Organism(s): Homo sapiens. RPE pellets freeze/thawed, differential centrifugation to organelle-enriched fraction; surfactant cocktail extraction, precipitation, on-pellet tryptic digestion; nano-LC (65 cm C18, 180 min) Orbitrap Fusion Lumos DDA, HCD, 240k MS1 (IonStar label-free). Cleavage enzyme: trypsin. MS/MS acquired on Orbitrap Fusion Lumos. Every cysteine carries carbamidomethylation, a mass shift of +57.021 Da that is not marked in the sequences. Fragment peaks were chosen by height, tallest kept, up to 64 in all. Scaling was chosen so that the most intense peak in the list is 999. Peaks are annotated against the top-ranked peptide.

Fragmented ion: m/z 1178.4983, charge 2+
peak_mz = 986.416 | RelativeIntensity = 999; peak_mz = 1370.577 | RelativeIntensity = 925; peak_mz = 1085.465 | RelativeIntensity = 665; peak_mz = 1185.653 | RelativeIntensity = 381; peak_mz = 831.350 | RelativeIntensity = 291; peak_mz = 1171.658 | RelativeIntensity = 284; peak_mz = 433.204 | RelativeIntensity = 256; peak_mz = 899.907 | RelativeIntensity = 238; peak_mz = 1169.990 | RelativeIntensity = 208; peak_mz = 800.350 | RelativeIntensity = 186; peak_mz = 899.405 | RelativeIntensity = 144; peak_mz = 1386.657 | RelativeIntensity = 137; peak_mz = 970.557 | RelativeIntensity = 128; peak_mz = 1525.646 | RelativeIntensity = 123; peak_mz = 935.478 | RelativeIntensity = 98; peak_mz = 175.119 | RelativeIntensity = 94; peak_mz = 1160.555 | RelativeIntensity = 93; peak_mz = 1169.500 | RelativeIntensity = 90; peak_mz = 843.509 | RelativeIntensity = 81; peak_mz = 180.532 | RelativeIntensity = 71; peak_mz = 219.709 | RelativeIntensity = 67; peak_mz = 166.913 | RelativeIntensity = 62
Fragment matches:
175.119 y1 +R
433.204 y3 +EE
831.350 y7
1370.577 y12
899.405 y16++
1085.465 y20++
986.416 b10
1525.646 b15
1169.500 precursor-H2O++
1169.990 precursor-NH3++
899.907 y16++ isotope
Sequences that fit: {"ADAGEDRVGDGPQQEPGEDEER": "90%"}
Mods: none | Chemical formula: C92H142N30O43 | Backbone bonds with an ion: 6 of 21 | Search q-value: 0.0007 | Protein: Chloride intracellular channel protein 6 (CLIC6, Q96NY7) | Residues: 352-373 | Precursor neutral mass: 2354.982 Da | Residues the ladder does not order: A1-D2, A3-D6, R7-D10, G11-E15, P16-D19